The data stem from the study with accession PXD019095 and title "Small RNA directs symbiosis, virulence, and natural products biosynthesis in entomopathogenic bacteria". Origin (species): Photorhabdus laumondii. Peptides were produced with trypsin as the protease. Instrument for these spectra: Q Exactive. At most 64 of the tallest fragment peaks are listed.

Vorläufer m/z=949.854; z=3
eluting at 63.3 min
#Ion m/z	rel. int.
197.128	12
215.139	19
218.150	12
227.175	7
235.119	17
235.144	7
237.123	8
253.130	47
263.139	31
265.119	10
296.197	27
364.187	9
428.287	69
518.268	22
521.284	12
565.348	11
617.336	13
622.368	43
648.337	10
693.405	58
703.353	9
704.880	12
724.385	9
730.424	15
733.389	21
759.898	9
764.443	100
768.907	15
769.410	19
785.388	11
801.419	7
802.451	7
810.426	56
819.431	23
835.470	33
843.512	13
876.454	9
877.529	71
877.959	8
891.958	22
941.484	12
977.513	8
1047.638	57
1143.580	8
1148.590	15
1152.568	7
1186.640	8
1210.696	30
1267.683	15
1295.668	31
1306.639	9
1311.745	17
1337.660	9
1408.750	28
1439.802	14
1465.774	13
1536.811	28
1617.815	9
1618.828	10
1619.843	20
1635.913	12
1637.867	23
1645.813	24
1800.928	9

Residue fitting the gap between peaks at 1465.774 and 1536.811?
The spacing comes out at 71.037. That corresponds to alanine (A), residue mass 71.037.

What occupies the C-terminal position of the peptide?
Lysine, written K.

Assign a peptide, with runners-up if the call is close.
LTVYTTRPDTFLGATYVAIAAGHPLAK
Posterior probability: 99%

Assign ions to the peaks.
ion	m/z
y8	764.443
y9	877.529
y4	428.287
y7	693.405
y11	1047.638
b15-H2O²⁺	810.426
y6	622.368
b7	835.470
int. VY	263.139
b11	1295.668
y12	1210.696
b12	1408.750
b14	1536.811
b3-H2O	296.197
b15²⁺	819.431
b15	1637.867
b16-H2O²⁺	891.958
b13²⁺	733.389
b15-H2O	1619.843
b2	215.139
b14²⁺ M+1	769.410
y13	1311.745
int. HP	235.119
b14²⁺	768.907
b10	1148.590
y24²⁺	1267.683
y15	1439.802
b13	1465.774
b2-H2O	197.128
y2	218.150
b17-H2O²⁺	941.484
b12²⁺	704.880
y5	565.348
int. YT	265.119
b11²⁺	648.337
b13-H2O²⁺	724.385
b16	1800.928
int. TVY	364.187
b14-H2O²⁺	759.898
b18-NH3²⁺	977.513
int. YT-CO	237.123
int. VY-CO	235.144

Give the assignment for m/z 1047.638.
For m/z 1047.638, the assignment is y11: the last 11 residues (VAIAAGHPLAK), charge 1+.

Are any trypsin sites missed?
Missed cleavages: none.

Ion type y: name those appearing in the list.
y2, y4, y5, y6, y7, y8, y9, y11, y12, y13, y15 and y24.

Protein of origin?
Leucine--tRNA ligase (leuS, Q7N755), residues 243 to 269.